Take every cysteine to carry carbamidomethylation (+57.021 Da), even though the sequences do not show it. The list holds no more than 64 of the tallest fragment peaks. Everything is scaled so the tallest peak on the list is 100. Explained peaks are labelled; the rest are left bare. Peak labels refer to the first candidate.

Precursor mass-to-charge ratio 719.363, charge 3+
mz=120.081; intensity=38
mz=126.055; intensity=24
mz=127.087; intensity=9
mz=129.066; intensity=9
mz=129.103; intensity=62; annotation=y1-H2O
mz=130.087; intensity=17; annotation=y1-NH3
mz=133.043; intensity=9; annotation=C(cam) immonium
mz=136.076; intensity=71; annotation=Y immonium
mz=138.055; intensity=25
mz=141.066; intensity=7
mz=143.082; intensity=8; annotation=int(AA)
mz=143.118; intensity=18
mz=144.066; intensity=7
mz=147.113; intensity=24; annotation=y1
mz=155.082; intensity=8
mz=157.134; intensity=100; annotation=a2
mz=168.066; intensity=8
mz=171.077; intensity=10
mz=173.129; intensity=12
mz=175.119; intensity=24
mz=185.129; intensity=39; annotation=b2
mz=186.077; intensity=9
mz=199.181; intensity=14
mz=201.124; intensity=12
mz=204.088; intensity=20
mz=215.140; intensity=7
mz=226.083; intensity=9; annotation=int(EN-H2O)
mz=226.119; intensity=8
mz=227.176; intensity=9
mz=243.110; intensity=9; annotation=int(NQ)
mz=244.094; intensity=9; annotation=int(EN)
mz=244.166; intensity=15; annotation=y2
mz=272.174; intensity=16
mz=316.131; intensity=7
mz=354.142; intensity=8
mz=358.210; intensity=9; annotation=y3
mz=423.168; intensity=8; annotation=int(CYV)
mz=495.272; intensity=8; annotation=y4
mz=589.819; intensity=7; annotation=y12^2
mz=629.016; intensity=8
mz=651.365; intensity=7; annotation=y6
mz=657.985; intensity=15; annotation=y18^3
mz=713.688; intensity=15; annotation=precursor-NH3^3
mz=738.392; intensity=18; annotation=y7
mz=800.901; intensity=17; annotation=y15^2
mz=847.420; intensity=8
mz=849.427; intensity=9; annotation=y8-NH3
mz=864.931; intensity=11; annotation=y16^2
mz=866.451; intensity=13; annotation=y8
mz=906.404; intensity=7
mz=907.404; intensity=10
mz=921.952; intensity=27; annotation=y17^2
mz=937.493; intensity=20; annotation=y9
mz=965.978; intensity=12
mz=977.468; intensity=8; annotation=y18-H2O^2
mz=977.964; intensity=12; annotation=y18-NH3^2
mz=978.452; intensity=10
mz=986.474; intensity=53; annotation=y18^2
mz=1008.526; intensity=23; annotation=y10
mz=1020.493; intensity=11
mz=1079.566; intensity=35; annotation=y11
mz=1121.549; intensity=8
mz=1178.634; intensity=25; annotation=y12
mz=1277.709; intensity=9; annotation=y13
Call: AIENQCYVVAAAQSGVHNPK 99%
Chemical formula: C92H146N28O30S
Theoretical neutral mass: 2155.0480 Da
Backbone bonds with an ion: 16 of 19
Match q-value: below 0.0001
Order not fixed by the main ion series: A1-I2, C6-Y7, G15-V16

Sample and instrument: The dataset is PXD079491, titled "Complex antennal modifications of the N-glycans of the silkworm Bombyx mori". The sample analysed here came from Bombyx mori. Sample details: extract: HILIC glycopeptide enrichment, trypsin in-solution digest. Digestion protease: trypsin. Spectra from Q Exactive HF, fragmentation method HCD.